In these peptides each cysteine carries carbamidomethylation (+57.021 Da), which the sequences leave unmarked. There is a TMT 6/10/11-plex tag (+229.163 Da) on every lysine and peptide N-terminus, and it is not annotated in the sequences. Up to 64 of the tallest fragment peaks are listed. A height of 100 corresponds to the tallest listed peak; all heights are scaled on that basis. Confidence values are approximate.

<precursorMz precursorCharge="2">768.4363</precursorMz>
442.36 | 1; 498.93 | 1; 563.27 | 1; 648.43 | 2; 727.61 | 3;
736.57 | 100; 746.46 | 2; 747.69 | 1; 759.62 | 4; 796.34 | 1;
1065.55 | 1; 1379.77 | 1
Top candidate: SLTTNIM(+15.99)EILR
Probability correct: 0.55
Other possibilities: nothing close
Measured neutral mass: 1534.858 Da
Fragment assignments:
- b5, 746.46
- precursor-H2O²⁺, 759.62

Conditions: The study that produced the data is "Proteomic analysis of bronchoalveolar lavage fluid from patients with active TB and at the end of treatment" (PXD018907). The sample derives from Homo sapiens. Recorded for this sample: material: bronchoalveolar lavage fluid supernatant; mixed groups: active TB pretreatment and end of treatment in one TMT set; extract: albumin and IgG depleted, C18 StageTip fractionated peptides; fraction: fraction 6. The digest was prepared with trypsin. MS/MS on Orbitrap Fusion Lumos, fragmentation by CID. MS2 resolution: low (0.5 m/z tolerance).